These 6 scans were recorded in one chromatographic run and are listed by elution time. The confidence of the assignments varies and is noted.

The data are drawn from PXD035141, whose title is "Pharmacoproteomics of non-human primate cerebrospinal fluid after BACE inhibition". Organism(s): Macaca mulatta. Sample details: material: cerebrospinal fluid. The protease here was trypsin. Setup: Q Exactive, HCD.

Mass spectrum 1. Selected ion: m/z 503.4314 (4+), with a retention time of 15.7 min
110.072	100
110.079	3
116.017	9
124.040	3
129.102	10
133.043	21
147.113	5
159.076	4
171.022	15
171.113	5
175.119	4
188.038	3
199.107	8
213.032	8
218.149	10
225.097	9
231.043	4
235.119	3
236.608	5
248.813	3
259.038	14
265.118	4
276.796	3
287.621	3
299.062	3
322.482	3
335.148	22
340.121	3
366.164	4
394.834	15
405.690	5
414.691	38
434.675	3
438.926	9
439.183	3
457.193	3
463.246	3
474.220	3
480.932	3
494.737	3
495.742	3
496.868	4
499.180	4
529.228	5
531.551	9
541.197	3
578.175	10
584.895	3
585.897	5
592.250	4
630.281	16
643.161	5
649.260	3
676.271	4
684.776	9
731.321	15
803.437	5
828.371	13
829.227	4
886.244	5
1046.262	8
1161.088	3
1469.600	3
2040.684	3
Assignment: C[Pyro-carbamidomethyl]DC[Carbamidomethyl]SHADGC[Carbamidomethyl]HPTTGHC[Carbamidomethyl]R (more likely than not)
Annotated peaks:
110.072	100	H immonium
110.079	3	n/a
116.017	9	a1
124.040	3	n/a
129.102	10	n/a
133.043	21	C(cam) immonium
147.113	5	n/a
159.076	4	int(TG)
171.022	15	n/a
171.113	5	int(PT-CO)
175.119	4	y1
188.038	3	n/a
199.107	8	int(PT)
213.032	8	n/a
218.149	10	n/a
225.097	9	int(SH)
231.043	4	a2
235.119	3	int(HP)
236.608	5	y3^2
248.813	3	n/a
259.038	14	b2
265.118	4	y4^2
276.796	3	y7^3
287.621	3	n/a
299.062	3	n/a
322.482	3	y8^3
335.148	22	y2
340.121	3	n/a
366.164	4	y6^2
394.834	15	y10^3
405.690	5	y7-H2O^2
414.691	38	y7^2
434.675	3	n/a
438.926	9	y15^4
439.183	3	n/a
457.193	3	n/a
463.246	3	n/a
474.220	3	y8-H2O^2
480.932	3	n/a
494.737	3	n/a
495.742	3	n/a
496.868	4	n/a
499.180	4	prec-NH3^4
529.228	5	y4
531.551	9	y14^3
541.197	3	n/a
578.175	10	n/a
584.895	3	y15^3
585.897	5	n/a
592.250	4	n/a
630.281	16	y5
643.161	5	b5
649.260	3	y11^2
676.271	4	y12-NH3^2
684.776	9	y12^2
731.321	15	y6
803.437	5	n/a
828.371	13	y7
829.227	4	b7
886.244	5	b8
1046.262	8	b9
1161.088	3	n/a
1469.600	3	n/a
2040.684	3	n/a

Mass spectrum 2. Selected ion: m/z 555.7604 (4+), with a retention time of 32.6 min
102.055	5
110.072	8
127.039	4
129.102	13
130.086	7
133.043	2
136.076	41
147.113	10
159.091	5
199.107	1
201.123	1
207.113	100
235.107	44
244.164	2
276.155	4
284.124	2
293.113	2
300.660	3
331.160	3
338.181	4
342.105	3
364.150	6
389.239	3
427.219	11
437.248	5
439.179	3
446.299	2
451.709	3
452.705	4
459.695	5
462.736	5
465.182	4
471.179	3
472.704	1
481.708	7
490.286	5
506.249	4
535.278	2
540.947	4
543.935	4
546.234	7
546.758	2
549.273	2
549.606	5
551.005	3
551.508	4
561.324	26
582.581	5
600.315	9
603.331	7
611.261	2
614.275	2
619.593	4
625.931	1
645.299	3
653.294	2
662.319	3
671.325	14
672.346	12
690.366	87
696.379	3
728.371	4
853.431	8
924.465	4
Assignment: ERMEVC[Carbamidomethyl]ENHQHWHTVVK with an M+1 precursor (about even)
Annotated peaks:
102.055	5	a1
110.072	8	H immonium
127.039	4	n/a
129.102	13	y1-H2O
130.086	7	y1-NH3
133.043	2	C(cam) immonium
136.076	41	n/a
147.113	10	y1
159.091	5	W immonium
199.107	1	n/a
201.123	1	n/a
207.113	100	n/a
235.107	44	n/a
244.164	2	n/a
276.155	4	n/a
284.124	2	n/a
293.113	2	n/a
300.660	3	n/a
331.160	3	n/a
338.181	4	n/a
342.105	3	n/a
364.150	6	n/a
389.239	3	n/a
427.219	11	n/a
437.248	5	n/a
439.179	3	n/a
446.299	2	y4
451.709	3	n/a
452.705	4	n/a
459.695	5	n/a
462.736	5	n/a
465.182	4	n/a
471.179	3	n/a
472.704	1	n/a
481.708	7	n/a
490.286	5	n/a
506.249	4	n/a
535.278	2	n/a
540.947	4	n/a
543.935	4	n/a
546.234	7	b4
546.758	2	n/a
549.273	2	n/a
549.606	5	n/a
551.005	3	prec-H2O^4
551.508	4	n/a
561.324	26	n/a
582.581	5	n/a
600.315	9	n/a
603.331	7	n/a
611.261	2	n/a
614.275	2	n/a
619.593	4	n/a
625.931	1	n/a
645.299	3	b5
653.294	2	n/a
662.319	3	n/a
671.325	14	n/a
672.346	12	n/a
690.366	87	n/a
696.379	3	n/a
728.371	4	n/a
853.431	8	n/a
924.465	4	n/a

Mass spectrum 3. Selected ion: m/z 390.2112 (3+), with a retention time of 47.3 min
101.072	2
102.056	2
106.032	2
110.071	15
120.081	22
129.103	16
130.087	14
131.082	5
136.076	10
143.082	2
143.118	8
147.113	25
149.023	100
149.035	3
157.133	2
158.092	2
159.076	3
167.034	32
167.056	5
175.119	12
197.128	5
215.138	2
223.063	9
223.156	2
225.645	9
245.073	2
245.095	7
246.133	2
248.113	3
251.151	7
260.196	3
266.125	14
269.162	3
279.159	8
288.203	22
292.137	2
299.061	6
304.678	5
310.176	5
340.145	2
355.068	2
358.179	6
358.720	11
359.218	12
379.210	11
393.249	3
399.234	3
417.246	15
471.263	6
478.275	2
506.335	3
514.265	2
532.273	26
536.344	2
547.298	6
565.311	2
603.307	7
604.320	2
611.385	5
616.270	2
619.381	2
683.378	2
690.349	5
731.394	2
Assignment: GAHLVSADELR with an M+1 precursor (almost certain)
Mods: none
Residues the ladder does not order: G1-H3
Annotated peaks:
101.072	2	a2
102.056	2	E immonium
106.032	2	n/a
110.071	15	H immonium
120.081	22	n/a
129.103	16	n/a
130.087	14	n/a
131.082	5	n/a
136.076	10	n/a
143.082	2	n/a
143.118	8	n/a
147.113	25	n/a
149.023	100	n/a
149.035	3	n/a
157.133	2	n/a
158.092	2	y1-NH3
159.076	3	n/a
167.034	32	n/a
167.056	5	n/a
175.119	12	y1
197.128	5	n/a
215.138	2	n/a
223.063	9	n/a
223.156	2	n/a
225.645	9	n/a
245.073	2	n/a
245.095	7	n/a
246.133	2	n/a
248.113	3	b3-H2O
251.151	7	n/a
260.196	3	n/a
266.125	14	b3
269.162	3	n/a
279.159	8	n/a
288.203	22	y2
292.137	2	n/a
299.061	6	n/a
304.678	5	n/a
310.176	5	n/a
340.145	2	n/a
355.068	2	n/a
358.179	6	n/a
358.720	11	n/a
359.218	12	n/a
379.210	11	b4
393.249	3	n/a
399.234	3	y3-H2O
417.246	15	y3
471.263	6	n/a
478.275	2	b5
506.335	3	n/a
514.265	2	y4-H2O
532.273	26	y4
536.344	2	n/a
547.298	6	b6-H2O
565.311	2	b6
603.307	7	y5
604.320	2	n/a
611.385	5	n/a
616.270	2	n/a
619.381	2	n/a
683.378	2	n/a
690.349	5	y6
731.394	2	n/a

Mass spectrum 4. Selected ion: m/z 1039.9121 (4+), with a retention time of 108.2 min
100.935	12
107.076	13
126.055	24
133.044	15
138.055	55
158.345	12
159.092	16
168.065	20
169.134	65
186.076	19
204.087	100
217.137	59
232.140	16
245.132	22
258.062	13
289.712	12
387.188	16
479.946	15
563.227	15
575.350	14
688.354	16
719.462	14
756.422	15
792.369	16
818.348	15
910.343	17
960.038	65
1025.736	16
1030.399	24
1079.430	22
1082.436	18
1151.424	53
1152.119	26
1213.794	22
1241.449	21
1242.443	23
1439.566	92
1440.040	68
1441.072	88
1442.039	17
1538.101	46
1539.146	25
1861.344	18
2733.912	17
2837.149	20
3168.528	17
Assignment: LMSGEWGC[Carbamidomethyl]C[Carbamidomethyl]PVPEAVC[Carbamidomethyl]C[Carbamidomethyl]SDHQHC[Carbamidomethyl]C[Carbamidomethyl]PQGYTC[Carbamidomethyl]VAEGR with an M+2 precursor (about even)
Annotated peaks:
100.935	12	n/a
107.076	13	n/a
126.055	24	n/a
133.044	15	C(cam) immonium
138.055	55	n/a
158.345	12	n/a
159.092	16	W immonium
168.065	20	n/a
169.134	65	n/a
186.076	19	n/a
204.087	100	n/a
217.137	59	a2
232.140	16	y2
245.132	22	b2
258.062	13	n/a
289.712	12	n/a
387.188	16	n/a
479.946	15	n/a
563.227	15	n/a
575.350	14	n/a
688.354	16	n/a
719.462	14	n/a
756.422	15	n/a
792.369	16	y7
818.348	15	n/a
910.343	17	n/a
960.038	65	y24^3
1025.736	16	n/a
1030.399	24	n/a
1079.430	22	n/a
1082.436	18	n/a
1151.424	53	n/a
1152.119	26	n/a
1213.794	22	n/a
1241.449	21	y20^2
1242.443	23	n/a
1439.566	92	y24^2
1440.040	68	n/a
1441.072	88	n/a
1442.039	17	n/a
1538.101	46	n/a
1539.146	25	n/a
1861.344	18	n/a
2733.912	17	n/a
2837.149	20	n/a
3168.528	17	n/a

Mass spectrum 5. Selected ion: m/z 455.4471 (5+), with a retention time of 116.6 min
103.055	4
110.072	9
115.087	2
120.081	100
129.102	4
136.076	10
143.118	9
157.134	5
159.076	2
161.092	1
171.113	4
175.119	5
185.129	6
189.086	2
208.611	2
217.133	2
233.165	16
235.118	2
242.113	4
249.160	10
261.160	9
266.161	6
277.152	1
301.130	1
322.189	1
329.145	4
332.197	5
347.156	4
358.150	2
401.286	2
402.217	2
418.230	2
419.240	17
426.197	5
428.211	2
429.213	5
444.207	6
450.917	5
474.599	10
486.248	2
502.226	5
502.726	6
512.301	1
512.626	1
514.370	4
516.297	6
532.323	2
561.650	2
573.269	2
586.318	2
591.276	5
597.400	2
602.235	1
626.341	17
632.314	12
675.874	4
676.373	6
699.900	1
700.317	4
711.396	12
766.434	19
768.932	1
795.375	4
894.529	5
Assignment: TSASPFFLAVGYHKPHIPFR with an M+1 precursor (almost certain)
Mods: none
Residues the ladder does not order: T1-S2, A3-S4, F7-L8, G11-Y12, P15-H16
Annotated peaks:
103.055	4	n/a
110.072	9	H immonium
115.087	2	n/a
120.081	100	F immonium
129.102	4	n/a
136.076	10	Y immonium
143.118	9	int(AV-CO)
157.134	5	int(LA-CO)
159.076	2	int(SA)
161.092	1	a2
171.113	4	int(AV)
175.119	5	y1
185.129	6	int(LA)
189.086	2	b2
208.611	2	n/a
217.133	2	n/a
233.165	16	int(FL-CO)
235.118	2	int(PH)
242.113	4	b3-H2O
249.160	10	n/a
261.160	9	int(FL)
266.161	6	int(HK)
277.152	1	n/a
301.130	1	int(YH)
322.189	1	y2
329.145	4	b4-H2O
332.197	5	int(FLA)
347.156	4	b4
358.150	2	int(GYH)
401.286	2	n/a
402.217	2	y3-NH3
418.230	2	n/a
419.240	17	y3
426.197	5	b5-H2O
428.211	2	n/a
429.213	5	n/a
444.207	6	b5
450.917	5	y11^3
474.599	10	y12^3
486.248	2	int(GYHK)
502.226	5	n/a
502.726	6	n/a
512.301	1	n/a
512.626	1	n/a
514.370	4	n/a
516.297	6	y8^2
532.323	2	y4
561.650	2	n/a
573.269	2	b6-H2O
586.318	2	n/a
591.276	5	b6
597.400	2	n/a
602.235	1	n/a
626.341	17	y10^2
632.314	12	n/a
675.874	4	y11^2
676.373	6	y11^2 iso1
699.900	1	n/a
700.317	4	n/a
711.396	12	y12^2
766.434	19	y6
768.932	1	n/a
795.375	4	n/a
894.529	5	y7

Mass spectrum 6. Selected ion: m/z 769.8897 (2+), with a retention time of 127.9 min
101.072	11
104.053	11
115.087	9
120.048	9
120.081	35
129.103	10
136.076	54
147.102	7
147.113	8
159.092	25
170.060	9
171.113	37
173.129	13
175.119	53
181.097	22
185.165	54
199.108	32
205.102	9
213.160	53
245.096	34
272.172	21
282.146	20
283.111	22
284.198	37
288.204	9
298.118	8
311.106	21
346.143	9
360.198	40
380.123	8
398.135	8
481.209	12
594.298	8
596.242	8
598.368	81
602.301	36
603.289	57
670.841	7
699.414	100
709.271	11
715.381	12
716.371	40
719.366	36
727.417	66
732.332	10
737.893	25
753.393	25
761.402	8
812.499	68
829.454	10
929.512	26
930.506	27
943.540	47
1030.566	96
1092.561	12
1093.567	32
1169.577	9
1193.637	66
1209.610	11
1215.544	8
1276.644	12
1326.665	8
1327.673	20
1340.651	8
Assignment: TPM[Oxidation]YSMITPNVLR (almost certain)
Mods: oxidation on M3
Cleavage: one end was not made by the enzyme
Residues the ladder does not order: P9-V11
Annotated peaks:
101.072	11	n/a
104.053	11	M immonium
115.087	9	n/a
120.048	9	n/a
120.081	35	n/a
129.103	10	n/a
136.076	54	Y immonium
147.102	7	n/a
147.113	8	n/a
159.092	25	n/a
170.060	9	n/a
171.113	37	a2
173.129	13	n/a
175.119	53	y1
181.097	22	b2-H2O
185.165	54	int(VL-CO)
199.108	32	b2
205.102	9	n/a
213.160	53	int(VL)
245.096	34	int(PM[Oxidation])
272.172	21	n/a
282.146	20	b3-CH4SO
283.111	22	int(M[Oxidation]Y-CO)
284.198	37	n/a
288.204	9	y2
298.118	8	n/a
311.106	21	int(M[Oxidation]Y)
346.143	9	b3
360.198	40	n/a
380.123	8	n/a
398.135	8	int(M[Oxidation]YS)
481.209	12	n/a
594.298	8	n/a
596.242	8	b5
598.368	81	y5
602.301	36	n/a
603.289	57	n/a
670.841	7	y11^2
699.414	100	y6
709.271	11	b6-H2O
715.381	12	n/a
716.371	40	n/a
719.366	36	y12^2
727.417	66	n/a
732.332	10	n/a
737.893	25	prec-CH4SO^2
753.393	25	n/a
761.402	8	n/a
812.499	68	y7
829.454	10	n/a
929.512	26	n/a
930.506	27	n/a
943.540	47	y8
1030.566	96	y9
1092.561	12	n/a
1093.567	32	n/a
1169.577	9	n/a
1193.637	66	y10
1209.610	11	n/a
1215.544	8	n/a
1276.644	12	n/a
1326.665	8	n/a
1327.673	20	n/a
1340.651	8	n/a